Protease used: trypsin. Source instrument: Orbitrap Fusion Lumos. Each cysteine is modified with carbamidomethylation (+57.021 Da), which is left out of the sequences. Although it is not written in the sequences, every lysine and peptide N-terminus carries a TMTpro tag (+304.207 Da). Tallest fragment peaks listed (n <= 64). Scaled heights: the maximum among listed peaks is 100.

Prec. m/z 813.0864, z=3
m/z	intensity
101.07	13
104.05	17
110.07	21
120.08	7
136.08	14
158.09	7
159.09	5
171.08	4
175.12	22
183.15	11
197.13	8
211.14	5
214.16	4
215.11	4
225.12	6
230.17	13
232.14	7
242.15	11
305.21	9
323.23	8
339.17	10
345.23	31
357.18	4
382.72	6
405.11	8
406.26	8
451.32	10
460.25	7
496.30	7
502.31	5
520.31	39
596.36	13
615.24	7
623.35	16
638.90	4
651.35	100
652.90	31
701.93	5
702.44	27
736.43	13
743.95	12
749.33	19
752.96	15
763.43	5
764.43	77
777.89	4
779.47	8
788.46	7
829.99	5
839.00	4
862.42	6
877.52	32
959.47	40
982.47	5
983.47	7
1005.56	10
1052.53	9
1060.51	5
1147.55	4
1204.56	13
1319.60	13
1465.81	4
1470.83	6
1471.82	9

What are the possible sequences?
- TNMLLQLDGSTPICEDIGR | very strong, 99%

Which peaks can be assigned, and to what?
ion	m/z
immonium Q	101.07
immonium M	104.05
y1-NH3	158.09
y1	175.12
internal PI-CO	183.15
internal PI	211.14
internal LQ-CO	214.16
y2-NH3	215.11
y2	232.14
internal LQ	242.15
cleaved tag	305.21
y3	345.23
internal QLD	357.18
internal CED	405.11
b1	406.26
y4	460.25
b2	520.31
internal PICED	615.24
a3	623.35
b3	651.35
a4	736.43
y6	749.33
b4	764.43
y7	862.42
b5	877.52
y8	959.47
y9	1060.51
y10	1147.55
y11	1204.56
y12	1319.60

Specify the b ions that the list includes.
b1, b2, b3, b4 and b5.

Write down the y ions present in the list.
y1, y2, y3, y4, y6, y7, y8, y9, y10, y11 and y12.

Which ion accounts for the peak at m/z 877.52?
mz=877.52; ion=b5; description=the first 5 residues (TNMLL), charge 1+

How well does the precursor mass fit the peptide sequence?
Against the calculated m/z of 813.0844, the error is +2.5 ppm.